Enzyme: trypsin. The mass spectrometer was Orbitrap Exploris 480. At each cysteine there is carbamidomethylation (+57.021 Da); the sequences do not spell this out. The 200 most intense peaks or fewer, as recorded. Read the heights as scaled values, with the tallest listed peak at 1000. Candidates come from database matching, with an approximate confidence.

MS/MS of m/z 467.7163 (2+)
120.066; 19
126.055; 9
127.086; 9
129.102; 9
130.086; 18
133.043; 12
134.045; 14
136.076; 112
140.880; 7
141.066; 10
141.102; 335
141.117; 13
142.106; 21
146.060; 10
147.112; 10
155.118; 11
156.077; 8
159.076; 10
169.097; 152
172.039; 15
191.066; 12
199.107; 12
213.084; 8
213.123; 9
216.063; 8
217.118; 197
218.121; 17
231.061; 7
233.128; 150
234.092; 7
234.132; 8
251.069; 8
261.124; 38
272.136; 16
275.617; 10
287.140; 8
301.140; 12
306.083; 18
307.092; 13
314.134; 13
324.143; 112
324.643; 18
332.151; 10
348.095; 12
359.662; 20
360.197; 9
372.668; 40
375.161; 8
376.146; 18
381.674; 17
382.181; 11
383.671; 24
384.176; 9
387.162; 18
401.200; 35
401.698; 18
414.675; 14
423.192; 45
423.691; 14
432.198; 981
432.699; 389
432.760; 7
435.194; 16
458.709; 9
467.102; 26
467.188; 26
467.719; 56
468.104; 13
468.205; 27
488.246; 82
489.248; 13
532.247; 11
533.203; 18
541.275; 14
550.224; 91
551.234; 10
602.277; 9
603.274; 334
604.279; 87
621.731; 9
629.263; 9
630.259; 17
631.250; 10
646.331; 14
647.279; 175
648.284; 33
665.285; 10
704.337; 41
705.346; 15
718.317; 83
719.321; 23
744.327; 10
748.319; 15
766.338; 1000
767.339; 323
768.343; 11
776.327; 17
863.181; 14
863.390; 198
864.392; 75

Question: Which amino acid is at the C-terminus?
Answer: T = threonine.

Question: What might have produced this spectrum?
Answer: APYDRDPT [0.99]

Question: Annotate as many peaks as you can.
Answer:
  766.34 y6
  432.20 y7^2
  432.70 y7^2+i
  141.10 a2
  603.27 y5
  767.34 y6+i
  863.39 y7
  217.12 y2
  647.28 int(PYDRD)
  169.10 b2
  233.13 int(PY-CO)
  136.08 Imm-Y
  550.22 int(YDRD)
  604.28 y5+i
  718.32 b6
  488.25 y4
  864.39 y7+i
  467.72 parent^2
  423.19 y7-H2O^2
  261.12 int(PY)
  648.28 int(PYDRD)+i
  383.67 y6^2
  719.32 b6+i
  142.11 a2+i
  359.66 b6^2
  120.07 y1
  387.16 int(DRD)
  218.12 y2+i
  272.14 int(DR)
  748.32 y6-H2O
  423.69 y7-H2O^2+i
  489.25 y4+i
  314.13 y3-H2O
  199.11 y2-H2O
  768.34 y6+2i
  744.33 int(PYDRDP)
  458.71 parent-H2O^2
  384.18 y6^2+i
  375.16 y6-NH3^2
  234.13 int(PY-CO)+i

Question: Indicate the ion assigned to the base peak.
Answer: The peak at m/z 766.338 is y6: the last 6 residues (YDRDPT), charge 1+.